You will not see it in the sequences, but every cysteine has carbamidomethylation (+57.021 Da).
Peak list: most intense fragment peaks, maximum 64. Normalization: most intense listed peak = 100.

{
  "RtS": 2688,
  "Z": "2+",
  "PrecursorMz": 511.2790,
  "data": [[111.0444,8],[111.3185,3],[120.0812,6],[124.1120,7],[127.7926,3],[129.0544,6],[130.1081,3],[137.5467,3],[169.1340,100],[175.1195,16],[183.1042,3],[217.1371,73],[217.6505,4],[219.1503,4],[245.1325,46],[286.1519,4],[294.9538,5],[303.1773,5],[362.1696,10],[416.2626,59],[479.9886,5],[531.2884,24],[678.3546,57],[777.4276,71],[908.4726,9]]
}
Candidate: IMVFDIQR - firm, 99%
Mods: none
Molecular formula: C46H76N12O12S
Precursor error: +0.8 ppm
Explained intensity: 71%
Bond coverage: 7 of 7
Protein: Rab-like protein 2A (RABL2A, Q9UBK7)
Residues: 98-105
Taxon: Homo sapiens
Order taken from the database: none
Peak identities:
* 175.1195 = y1
* 303.1773 = y2
* 416.2626 = y3
* 531.2884 = y4
* 678.3546 = y5
* 777.4276 = y6
* 908.4726 = y7
* 245.1325 = b2
* 286.1519 = y2-NH3
* 217.1371 = a2
* 362.1696 = int. VFD
* 120.0812 = immonium F

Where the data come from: Organism: Homo sapiens. The experiment used HCD for fragmentation.